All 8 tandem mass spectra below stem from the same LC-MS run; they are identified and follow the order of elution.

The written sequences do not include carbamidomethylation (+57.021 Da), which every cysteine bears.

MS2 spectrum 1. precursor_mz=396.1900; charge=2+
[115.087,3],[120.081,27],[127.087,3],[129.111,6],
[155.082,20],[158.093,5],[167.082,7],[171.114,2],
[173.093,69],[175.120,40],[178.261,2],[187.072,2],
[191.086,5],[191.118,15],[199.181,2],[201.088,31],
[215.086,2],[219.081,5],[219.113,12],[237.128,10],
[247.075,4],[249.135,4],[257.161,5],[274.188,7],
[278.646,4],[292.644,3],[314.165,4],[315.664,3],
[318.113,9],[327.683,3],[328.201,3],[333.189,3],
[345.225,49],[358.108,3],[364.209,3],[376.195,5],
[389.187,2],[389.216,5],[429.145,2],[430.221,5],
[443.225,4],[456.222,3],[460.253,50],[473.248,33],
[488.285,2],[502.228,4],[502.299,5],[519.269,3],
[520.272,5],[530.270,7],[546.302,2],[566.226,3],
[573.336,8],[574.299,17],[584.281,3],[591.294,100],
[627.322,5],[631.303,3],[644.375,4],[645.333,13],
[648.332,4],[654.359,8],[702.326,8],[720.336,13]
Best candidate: AEMDAVR - 99%
Peak identities:
[115.087,3] (n/a),[120.081,27] (n/a),[127.087,3] (n/a),[129.111,6] (n/a),
[155.082,20] (n/a),[158.093,5] (y1-NH3),[167.082,7] (n/a),[171.114,2] (int. AV),
[173.093,69] (a2),[175.120,40] (y1),[178.261,2] (n/a),[187.072,2] (int. DA),
[191.086,5] (n/a),[191.118,15] (n/a),[199.181,2] (n/a),[201.088,31] (b2),
[215.086,2] (n/a),[219.081,5] (int. MD-CO),[219.113,12] (n/a),[237.128,10] (n/a),
[247.075,4] (int. MD),[249.135,4] (n/a),[257.161,5] (y2-NH3),[274.188,7] (y2),
[278.646,4] (n/a),[292.644,3] (n/a),[314.165,4] (n/a),[315.664,3] (n/a),
[318.113,9] (int. MDA),[327.683,3] (n/a),[328.201,3] (y3-NH3),[333.189,3] (n/a),
[345.225,49] (y3),[358.108,3] (n/a),[364.209,3] (n/a),[376.195,5] (n/a),
[389.187,2] (n/a),[389.216,5] (n/a),[429.145,2] (b4-H2O),[430.221,5] (n/a),
[443.225,4] (y4-NH3),[456.222,3] (n/a),[460.253,50] (y4),[473.248,33] (n/a),
[488.285,2] (n/a),[502.228,4] (n/a),[502.299,5] (n/a),[519.269,3] (n/a),
[520.272,5] (n/a),[530.270,7] (n/a),[546.302,2] (n/a),[566.226,3] (n/a),
[573.336,8] (n/a),[574.299,17] (n/a),[584.281,3] (n/a),[591.294,100] (y5),
[627.322,5] (n/a),[631.303,3] (n/a),[644.375,4] (n/a),[645.333,13] (n/a),
[648.332,4] (n/a),[654.359,8] (n/a),[702.326,8] (y6-H2O),[720.336,13] (y6)
Apparently also in the isolation window: FATPNSR/2 at m/z 396.70, with 219.113 (b2), 376.195 (y3), 473.248 (y4), 574.299 (y5), 645.333 (y6)

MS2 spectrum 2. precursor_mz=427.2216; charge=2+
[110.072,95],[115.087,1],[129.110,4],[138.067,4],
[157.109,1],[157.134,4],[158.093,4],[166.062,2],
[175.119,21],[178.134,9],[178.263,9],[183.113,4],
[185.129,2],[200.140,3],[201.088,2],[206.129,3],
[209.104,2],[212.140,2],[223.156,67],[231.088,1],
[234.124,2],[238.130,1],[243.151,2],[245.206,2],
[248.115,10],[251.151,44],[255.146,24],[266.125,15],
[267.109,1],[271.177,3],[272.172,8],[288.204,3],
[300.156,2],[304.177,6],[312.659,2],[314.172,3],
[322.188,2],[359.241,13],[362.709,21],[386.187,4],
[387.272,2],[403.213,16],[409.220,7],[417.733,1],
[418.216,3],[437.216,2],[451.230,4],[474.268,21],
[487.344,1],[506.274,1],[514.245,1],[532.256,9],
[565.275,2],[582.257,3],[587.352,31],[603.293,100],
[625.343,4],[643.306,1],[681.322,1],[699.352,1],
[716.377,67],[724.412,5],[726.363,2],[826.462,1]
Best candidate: HLAEMPR - 99%
Peak identities:
[110.072,95] (Imm-H),[115.087,1] (n/a),[129.110,4] (n/a),[138.067,4] (n/a),
[157.109,1] (y1-H2O),[157.134,4] (int. LA-CO),[158.093,4] (y1-NH3),[166.062,2] (n/a),
[175.119,21] (y1),[178.134,9] (n/a),[178.263,9] (n/a),[183.113,4] (n/a),
[185.129,2] (int. LA),[200.140,3] (n/a),[201.088,2] (int. AE),[206.129,3] (n/a),
[209.104,2] (n/a),[212.140,2] (n/a),[223.156,67] (a2),[231.088,1] (n/a),
[234.124,2] (n/a),[238.130,1] (n/a),[243.151,2] (n/a),[245.206,2] (n/a),
[248.115,10] (n/a),[251.151,44] (b2),[255.146,24] (y2-NH3),[266.125,15] (n/a),
[267.109,1] (n/a),[271.177,3] (n/a),[272.172,8] (y2),[288.204,3] (n/a),
[300.156,2] (n/a),[304.177,6] (b3-H2O),[312.659,2] (n/a),[314.172,3] (int. LAE),
[322.188,2] (b3),[359.241,13] (n/a),[362.709,21] (n/a),[386.187,4] (y3-NH3),
[387.272,2] (n/a),[403.213,16] (y3),[409.220,7] (n/a),[417.733,1] (n/a),
[418.216,3] (p-H2O 2+),[437.216,2] (n/a),[451.230,4] (b4),[474.268,21] (n/a),
[487.344,1] (n/a),[506.274,1] (n/a),[514.245,1] (y4-H2O),[532.256,9] (y4),
[565.275,2] (n/a),[582.257,3] (n/a),[587.352,31] (n/a),[603.293,100] (y5),
[625.343,4] (n/a),[643.306,1] (n/a),[681.322,1] (n/a),[699.352,1] (y6-NH3),
[716.377,67] (y6),[724.412,5] (n/a),[726.363,2] (n/a),[826.462,1] (n/a)

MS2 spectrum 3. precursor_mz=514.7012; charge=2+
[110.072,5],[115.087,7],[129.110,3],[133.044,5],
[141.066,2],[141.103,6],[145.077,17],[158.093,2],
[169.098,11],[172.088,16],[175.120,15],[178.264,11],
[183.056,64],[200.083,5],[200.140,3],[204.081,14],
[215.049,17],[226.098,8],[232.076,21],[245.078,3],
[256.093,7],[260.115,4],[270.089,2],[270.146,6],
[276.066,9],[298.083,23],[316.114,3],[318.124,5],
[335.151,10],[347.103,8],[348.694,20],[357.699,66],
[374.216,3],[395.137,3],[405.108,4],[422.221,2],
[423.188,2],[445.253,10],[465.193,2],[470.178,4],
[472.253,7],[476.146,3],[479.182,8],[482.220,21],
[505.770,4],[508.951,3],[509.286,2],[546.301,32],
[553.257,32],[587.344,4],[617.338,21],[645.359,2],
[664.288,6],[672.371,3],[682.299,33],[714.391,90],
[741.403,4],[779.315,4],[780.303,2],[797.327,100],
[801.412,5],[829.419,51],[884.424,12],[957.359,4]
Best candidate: ACDEAFCR - 99%
Peak identities:
[110.072,5] (n/a),[115.087,7] (n/a),[129.110,3] (n/a),[133.044,5] (Imm-C(cam)),
[141.066,2] (n/a),[141.103,6] (n/a),[145.077,17] (n/a),[158.093,2] (y1-NH3),
[169.098,11] (n/a),[172.088,16] (n/a),[175.120,15] (y1),[178.264,11] (n/a),
[183.056,64] (n/a),[200.083,5] (n/a),[200.140,3] (n/a),[204.081,14] (a2),
[215.049,17] (n/a),[226.098,8] (n/a),[232.076,21] (b2),[245.078,3] (n/a),
[256.093,7] (n/a),[260.115,4] (n/a),[270.089,2] (n/a),[270.146,6] (n/a),
[276.066,9] (n/a),[298.083,23] (n/a),[316.114,3] (int. DEA),[318.124,5] (y2-NH3),
[335.151,10] (y2),[347.103,8] (b3),[348.694,20] (n/a),[357.699,66] (n/a),
[374.216,3] (n/a),[395.137,3] (n/a),[405.108,4] (int. CDE),[422.221,2] (n/a),
[423.188,2] (n/a),[445.253,10] (n/a),[465.193,2] (y3-NH3),[470.178,4] (y7-H2O 2+),
[472.253,7] (n/a),[476.146,3] (b4),[479.182,8] (y7 2+),[482.220,21] (y3),
[505.770,4] (n/a),[508.951,3] (n/a),[509.286,2] (n/a),[546.301,32] (n/a),
[553.257,32] (y4),[587.344,4] (n/a),[617.338,21] (n/a),[645.359,2] (n/a),
[664.288,6] (y5-H2O),[672.371,3] (n/a),[682.299,33] (y5),[714.391,90] (n/a),
[741.403,4] (n/a),[779.315,4] (y6-H2O),[780.303,2] (y6-NH3),[797.327,100] (y6),
[801.412,5] (n/a),[829.419,51] (n/a),[884.424,12] (n/a),[957.359,4] (y7)

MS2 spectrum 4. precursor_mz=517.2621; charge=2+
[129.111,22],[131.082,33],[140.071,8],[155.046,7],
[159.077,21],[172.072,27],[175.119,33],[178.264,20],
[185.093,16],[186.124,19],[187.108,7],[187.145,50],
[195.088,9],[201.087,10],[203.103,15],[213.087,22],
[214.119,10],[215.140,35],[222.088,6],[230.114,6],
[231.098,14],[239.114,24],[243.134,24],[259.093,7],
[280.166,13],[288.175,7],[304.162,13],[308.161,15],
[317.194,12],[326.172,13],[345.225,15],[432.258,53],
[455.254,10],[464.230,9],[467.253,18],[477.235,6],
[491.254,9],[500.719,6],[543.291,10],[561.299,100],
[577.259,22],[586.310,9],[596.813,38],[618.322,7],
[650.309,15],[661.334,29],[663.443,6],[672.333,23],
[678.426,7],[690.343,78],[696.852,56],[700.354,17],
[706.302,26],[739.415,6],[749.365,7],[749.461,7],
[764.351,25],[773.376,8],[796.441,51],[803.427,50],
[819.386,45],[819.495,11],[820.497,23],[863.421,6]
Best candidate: ETLEESGIR - 99%
Peak identities:
[129.111,22] (n/a),[131.082,33] (n/a),[140.071,8] (n/a),[155.046,7] (n/a),
[159.077,21] (n/a),[172.072,27] (n/a),[175.119,33] (y1),[178.264,20] (n/a),
[185.093,16] (n/a),[186.124,19] (n/a),[187.108,7] (n/a),[187.145,50] (n/a),
[195.088,9] (n/a),[201.087,10] (n/a),[203.103,15] (a2),[213.087,22] (b2-H2O),
[214.119,10] (n/a),[215.140,35] (n/a),[222.088,6] (n/a),[230.114,6] (n/a),
[231.098,14] (b2),[239.114,24] (n/a),[243.134,24] (n/a),[259.093,7] (n/a),
[280.166,13] (n/a),[288.175,7] (n/a),[304.162,13] (n/a),[308.161,15] (n/a),
[317.194,12] (n/a),[326.172,13] (b3-H2O),[345.225,15] (y3),[432.258,53] (y4),
[455.254,10] (n/a),[464.230,9] (n/a),[467.253,18] (n/a),[477.235,6] (n/a),
[491.254,9] (n/a),[500.719,6] (n/a),[543.291,10] (y5-H2O),[561.299,100] (y5),
[577.259,22] (n/a),[586.310,9] (n/a),[596.813,38] (n/a),[618.322,7] (n/a),
[650.309,15] (n/a),[661.334,29] (n/a),[663.443,6] (n/a),[672.333,23] (y6-H2O),
[678.426,7] (n/a),[690.343,78] (y6),[696.852,56] (n/a),[700.354,17] (n/a),
[706.302,26] (n/a),[739.415,6] (n/a),[749.365,7] (n/a),[749.461,7] (n/a),
[764.351,25] (n/a),[773.376,8] (n/a),[796.441,51] (n/a),[803.427,50] (y7),
[819.386,45] (n/a),[819.495,11] (n/a),[820.497,23] (n/a),[863.421,6] (n/a)

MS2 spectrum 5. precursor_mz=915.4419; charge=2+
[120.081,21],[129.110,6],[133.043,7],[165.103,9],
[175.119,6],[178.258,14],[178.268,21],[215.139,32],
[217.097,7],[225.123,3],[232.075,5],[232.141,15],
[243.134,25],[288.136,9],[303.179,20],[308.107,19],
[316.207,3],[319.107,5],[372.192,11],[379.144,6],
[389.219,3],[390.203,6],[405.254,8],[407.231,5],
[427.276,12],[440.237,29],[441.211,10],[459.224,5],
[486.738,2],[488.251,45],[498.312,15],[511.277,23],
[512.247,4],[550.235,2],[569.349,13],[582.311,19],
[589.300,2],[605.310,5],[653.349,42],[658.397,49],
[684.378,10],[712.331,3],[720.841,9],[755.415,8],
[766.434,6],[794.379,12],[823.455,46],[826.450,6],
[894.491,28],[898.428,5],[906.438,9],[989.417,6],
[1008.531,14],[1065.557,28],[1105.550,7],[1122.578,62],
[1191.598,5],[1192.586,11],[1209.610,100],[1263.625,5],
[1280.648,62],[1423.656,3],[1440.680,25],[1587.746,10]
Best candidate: EIFCASGGNAGIAAAHAGR - 99%
Peak identities:
[120.081,21] (Imm-F),[129.110,6] (n/a),[133.043,7] (Imm-C(cam)),[165.103,9] (n/a),
[175.119,6] (y1),[178.258,14] (n/a),[178.268,21] (n/a),[215.139,32] (a2),
[217.097,7] (n/a),[225.123,3] (b2-H2O),[232.075,5] (int. CA),[232.141,15] (y2),
[243.134,25] (b2),[288.136,9] (n/a),[303.179,20] (y3),[308.107,19] (int. FC),
[316.207,3] (n/a),[319.107,5] (int. CAS),[372.192,11] (b3-H2O),[379.144,6] (int. FCA),
[389.219,3] (n/a),[390.203,6] (b3),[405.254,8] (n/a),[407.231,5] (n/a),
[427.276,12] (n/a),[440.237,29] (y4),[441.211,10] (n/a),[459.224,5] (n/a),
[486.738,2] (n/a),[488.251,45] (n/a),[498.312,15] (n/a),[511.277,23] (y5),
[512.247,4] (n/a),[550.235,2] (b4),[569.349,13] (n/a),[582.311,19] (y6),
[589.300,2] (n/a),[605.310,5] (y14 2+),[653.349,42] (y7),[658.397,49] (n/a),
[684.378,10] (n/a),[712.331,3] (y16-NH3 2+),[720.841,9] (y16 2+),[755.415,8] (n/a),
[766.434,6] (y8),[794.379,12] (y17 2+),[823.455,46] (y9),[826.450,6] (n/a),
[894.491,28] (y10),[898.428,5] (n/a),[906.438,9] (p-H2O 2+),[989.417,6] (b10-H2O),
[1008.531,14] (y11),[1065.557,28] (y12),[1105.550,7] (y13-NH3),[1122.578,62] (y13),
[1191.598,5] (y14-H2O),[1192.586,11] (y14-NH3),[1209.610,100] (y14),[1263.625,5] (y15-NH3),
[1280.648,62] (y15),[1423.656,3] (y16-NH3),[1440.680,25] (y16),[1587.746,10] (y17)

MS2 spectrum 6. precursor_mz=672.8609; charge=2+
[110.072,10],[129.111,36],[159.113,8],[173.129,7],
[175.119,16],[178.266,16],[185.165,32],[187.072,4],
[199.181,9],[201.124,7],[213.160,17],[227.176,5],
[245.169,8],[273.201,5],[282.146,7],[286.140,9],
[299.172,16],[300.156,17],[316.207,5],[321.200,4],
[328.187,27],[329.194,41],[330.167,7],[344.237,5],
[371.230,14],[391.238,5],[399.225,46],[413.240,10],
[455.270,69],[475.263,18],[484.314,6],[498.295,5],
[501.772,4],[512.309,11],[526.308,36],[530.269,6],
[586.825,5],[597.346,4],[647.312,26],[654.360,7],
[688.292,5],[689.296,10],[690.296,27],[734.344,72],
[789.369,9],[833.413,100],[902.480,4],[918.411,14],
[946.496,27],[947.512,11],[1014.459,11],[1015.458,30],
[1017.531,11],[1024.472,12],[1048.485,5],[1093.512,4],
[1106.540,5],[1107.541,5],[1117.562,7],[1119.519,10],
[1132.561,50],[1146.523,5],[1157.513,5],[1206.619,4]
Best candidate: IVDAIVSGDSAAAR - 99%
Peak identities:
[110.072,10] (n/a),[129.111,36] (n/a),[159.113,8] (n/a),[173.129,7] (n/a),
[175.119,16] (y1),[178.266,16] (n/a),[185.165,32] (a2),[187.072,4] (int. DA),
[199.181,9] (n/a),[201.124,7] (n/a),[213.160,17] (b2),[227.176,5] (n/a),
[245.169,8] (n/a),[273.201,5] (n/a),[282.146,7] (n/a),[286.140,9] (int. VDA),
[299.172,16] (n/a),[300.156,17] (int. DAI),[316.207,5] (n/a),[321.200,4] (n/a),
[328.187,27] (b3),[329.194,41] (n/a),[330.167,7] (n/a),[344.237,5] (n/a),
[371.230,14] (a4),[391.238,5] (n/a),[399.225,46] (b4),[413.240,10] (n/a),
[455.270,69] (n/a),[475.263,18] (y5),[484.314,6] (a5),[498.295,5] (n/a),
[501.772,4] (n/a),[512.309,11] (b5),[526.308,36] (n/a),[530.269,6] (n/a),
[586.825,5] (n/a),[597.346,4] (n/a),[647.312,26] (y7),[654.360,7] (n/a),
[688.292,5] (n/a),[689.296,10] (n/a),[690.296,27] (n/a),[734.344,72] (y8),
[789.369,9] (n/a),[833.413,100] (y9),[902.480,4] (n/a),[918.411,14] (n/a),
[946.496,27] (y10),[947.512,11] (n/a),[1014.459,11] (n/a),[1015.458,30] (n/a),
[1017.531,11] (y11),[1024.472,12] (n/a),[1048.485,5] (n/a),[1093.512,4] (n/a),
[1106.540,5] (n/a),[1107.541,5] (n/a),[1117.562,7] (n/a),[1119.519,10] (n/a),
[1132.561,50] (y12),[1146.523,5] (n/a),[1157.513,5] (n/a),[1206.619,4] (n/a)

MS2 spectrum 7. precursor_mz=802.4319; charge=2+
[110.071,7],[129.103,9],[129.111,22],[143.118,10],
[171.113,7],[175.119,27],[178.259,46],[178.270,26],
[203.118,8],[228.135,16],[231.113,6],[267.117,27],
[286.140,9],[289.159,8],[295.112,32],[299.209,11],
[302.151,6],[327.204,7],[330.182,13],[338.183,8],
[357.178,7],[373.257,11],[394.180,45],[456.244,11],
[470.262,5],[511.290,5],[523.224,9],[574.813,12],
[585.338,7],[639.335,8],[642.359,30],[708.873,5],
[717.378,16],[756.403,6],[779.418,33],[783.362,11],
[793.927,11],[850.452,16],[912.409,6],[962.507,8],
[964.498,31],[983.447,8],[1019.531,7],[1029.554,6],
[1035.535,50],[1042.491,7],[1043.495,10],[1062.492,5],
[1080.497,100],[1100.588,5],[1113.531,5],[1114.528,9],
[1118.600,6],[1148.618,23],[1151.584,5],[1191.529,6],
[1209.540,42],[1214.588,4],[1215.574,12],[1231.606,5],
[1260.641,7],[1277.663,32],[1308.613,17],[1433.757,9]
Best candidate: AVGVEIANAHGPDVVR - 99%
Peak identities:
[110.071,7] (Imm-H),[129.103,9] (n/a),[129.111,22] (n/a),[143.118,10] (a2),
[171.113,7] (b2),[175.119,27] (y1),[178.259,46] (n/a),[178.270,26] (n/a),
[203.118,8] (n/a),[228.135,16] (b3),[231.113,6] (n/a),[267.117,27] (n/a),
[286.140,9] (int. GVE),[289.159,8] (n/a),[295.112,32] (n/a),[299.209,11] (a4),
[302.151,6] (n/a),[327.204,7] (b4),[330.182,13] (n/a),[338.183,8] (n/a),
[357.178,7] (n/a),[373.257,11] (y3),[394.180,45] (n/a),[456.244,11] (b5),
[470.262,5] (n/a),[511.290,5] (n/a),[523.224,9] (n/a),[574.813,12] (y11 2+),
[585.338,7] (y5),[639.335,8] (y12 2+),[642.359,30] (y6),[708.873,5] (y14-NH3 2+),
[717.378,16] (y14 2+),[756.403,6] (n/a),[779.418,33] (y7),[783.362,11] (n/a),
[793.927,11] (p-NH3 2+),[850.452,16] (y8),[912.409,6] (n/a),[962.507,8] (b10),
[964.498,31] (y9),[983.447,8] (n/a),[1019.531,7] (b11),[1029.554,6] (n/a),
[1035.535,50] (y10),[1042.491,7] (n/a),[1043.495,10] (n/a),[1062.492,5] (n/a),
[1080.497,100] (n/a),[1100.588,5] (n/a),[1113.531,5] (n/a),[1114.528,9] (n/a),
[1118.600,6] (n/a),[1148.618,23] (y11),[1151.584,5] (n/a),[1191.529,6] (n/a),
[1209.540,42] (n/a),[1214.588,4] (b13-NH3),[1215.574,12] (n/a),[1231.606,5] (b13),
[1260.641,7] (y12-NH3),[1277.663,32] (y12),[1308.613,17] (n/a),[1433.757,9] (y14)
Apparently also in the isolation window: M(ox)FVEPAEASSAEYR/2 at m/z 801.86, with 295.112 (b2), 338.183 (y2), 394.180 (b3), 523.224 (b4), 783.362 (y7), 912.409 (y8), 983.447 (y9), 1080.497 (y10), 1209.540 (y11), 1308.613 (y12)

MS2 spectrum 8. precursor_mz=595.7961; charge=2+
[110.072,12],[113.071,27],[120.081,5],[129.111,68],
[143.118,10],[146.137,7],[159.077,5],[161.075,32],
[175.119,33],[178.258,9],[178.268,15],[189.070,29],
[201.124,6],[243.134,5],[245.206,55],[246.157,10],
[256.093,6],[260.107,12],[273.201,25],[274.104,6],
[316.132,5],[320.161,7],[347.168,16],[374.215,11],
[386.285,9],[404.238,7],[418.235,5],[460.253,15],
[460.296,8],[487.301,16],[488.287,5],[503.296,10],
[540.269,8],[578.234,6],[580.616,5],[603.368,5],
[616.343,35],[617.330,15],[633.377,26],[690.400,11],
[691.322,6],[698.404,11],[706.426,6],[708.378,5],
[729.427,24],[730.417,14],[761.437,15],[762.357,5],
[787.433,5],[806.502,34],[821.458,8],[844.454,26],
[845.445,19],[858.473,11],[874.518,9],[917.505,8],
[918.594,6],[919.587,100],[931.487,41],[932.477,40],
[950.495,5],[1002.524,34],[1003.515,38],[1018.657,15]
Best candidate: GMASDIEIQAR - 99%
Peak identities:
[110.072,12] (n/a),[113.071,27] (n/a),[120.081,5] (n/a),[129.111,68] (n/a),
[143.118,10] (n/a),[146.137,7] (n/a),[159.077,5] (n/a),[161.075,32] (a2),
[175.119,33] (y1),[178.258,9] (n/a),[178.268,15] (n/a),[189.070,29] (b2),
[201.124,6] (n/a),[243.134,5] (n/a),[245.206,55] (n/a),[246.157,10] (y2),
[256.093,6] (int. ASD-H2O),[260.107,12] (b3),[273.201,25] (n/a),[274.104,6] (int. ASD),
[316.132,5] (n/a),[320.161,7] (n/a),[347.168,16] (n/a),[374.215,11] (y3),
[386.285,9] (n/a),[404.238,7] (n/a),[418.235,5] (n/a),[460.253,15] (n/a),
[460.296,8] (n/a),[487.301,16] (y4),[488.287,5] (n/a),[503.296,10] (n/a),
[540.269,8] (n/a),[578.234,6] (n/a),[580.616,5] (n/a),[603.368,5] (n/a),
[616.343,35] (y5),[617.330,15] (n/a),[633.377,26] (n/a),[690.400,11] (n/a),
[691.322,6] (n/a),[698.404,11] (n/a),[706.426,6] (n/a),[708.378,5] (n/a),
[729.427,24] (y6),[730.417,14] (n/a),[761.437,15] (n/a),[762.357,5] (n/a),
[787.433,5] (n/a),[806.502,34] (n/a),[821.458,8] (n/a),[844.454,26] (y7),
[845.445,19] (n/a),[858.473,11] (n/a),[874.518,9] (n/a),[917.505,8] (n/a),
[918.594,6] (n/a),[919.587,100] (n/a),[931.487,41] (y8),[932.477,40] (n/a),
[950.495,5] (n/a),[1002.524,34] (y9),[1003.515,38] (n/a),[1018.657,15] (n/a)

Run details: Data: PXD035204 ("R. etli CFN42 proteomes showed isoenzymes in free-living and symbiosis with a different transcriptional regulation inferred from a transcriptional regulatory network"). The biological material was derived from Rhizobium etli CFN 42. Sample details: strain: CFN42; material: free-living cells; setting: free-living culture; time: 6 h growth; medium: minimal medium with ammonium chloride and succinate. The peptides come from proteins digested with trypsin. Which instrument and fragmentation? LTQ and HCD.